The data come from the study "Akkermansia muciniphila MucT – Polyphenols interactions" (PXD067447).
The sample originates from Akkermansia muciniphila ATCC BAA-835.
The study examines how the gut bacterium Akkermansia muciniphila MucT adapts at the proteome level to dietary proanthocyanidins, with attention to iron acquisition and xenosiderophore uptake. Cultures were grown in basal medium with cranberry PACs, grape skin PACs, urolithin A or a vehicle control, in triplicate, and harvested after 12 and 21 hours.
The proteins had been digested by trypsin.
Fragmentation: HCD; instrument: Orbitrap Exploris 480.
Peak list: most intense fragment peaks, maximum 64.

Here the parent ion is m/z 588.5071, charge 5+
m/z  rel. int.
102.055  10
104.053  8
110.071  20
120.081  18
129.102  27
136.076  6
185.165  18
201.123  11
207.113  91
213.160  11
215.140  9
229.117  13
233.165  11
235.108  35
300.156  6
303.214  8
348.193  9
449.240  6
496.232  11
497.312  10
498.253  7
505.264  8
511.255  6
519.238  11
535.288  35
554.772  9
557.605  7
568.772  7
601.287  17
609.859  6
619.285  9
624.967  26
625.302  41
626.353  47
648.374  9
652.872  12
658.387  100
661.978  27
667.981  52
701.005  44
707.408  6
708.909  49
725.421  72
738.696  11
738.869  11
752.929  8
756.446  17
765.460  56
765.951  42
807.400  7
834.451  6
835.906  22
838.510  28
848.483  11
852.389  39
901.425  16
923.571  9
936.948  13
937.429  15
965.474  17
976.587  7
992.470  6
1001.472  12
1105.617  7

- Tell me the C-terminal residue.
  Lysine, symbol K.

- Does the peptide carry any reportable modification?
  No, there is none to report.

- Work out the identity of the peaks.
  303.214 = y2 | 852.389 = y7 | 965.474 = y8 | 625.302 = y10 2+ | 738.869 = y12 2+ | 807.400 = y13 2+ | 835.906 = y14 2+ | 557.605 = y14 3+ | 901.425 = y15 2+ | 601.287 = y15 3+ | 936.948 = y16 2+ | 624.967 = y16 3+ | 1001.472 = y17 2+ | 667.981 = y17 3+ | 701.005 = y18 3+ | 738.696 = y19 3+ | 497.312 = b5 | 626.353 = b6 | 725.421 = b7 | 838.510 = b8 | 129.102 = y1-H2O | 992.470 = y17-H2O 2+ | 707.408 = b7-H2O | 185.165 = int. VL-CO | 201.123 = int. IS | 213.160 = int. VL | 215.140 = int. TL | 229.117 = int. EV | 300.156 = int. VEA | 498.253 = int. PGTLE | 102.055 = imm E | 104.053 = imm M | 110.071 = imm H | 120.081 = imm F

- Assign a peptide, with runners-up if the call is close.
  KPGTLEVLVEAMGHINFHISMESDRK
Confidence: 0.99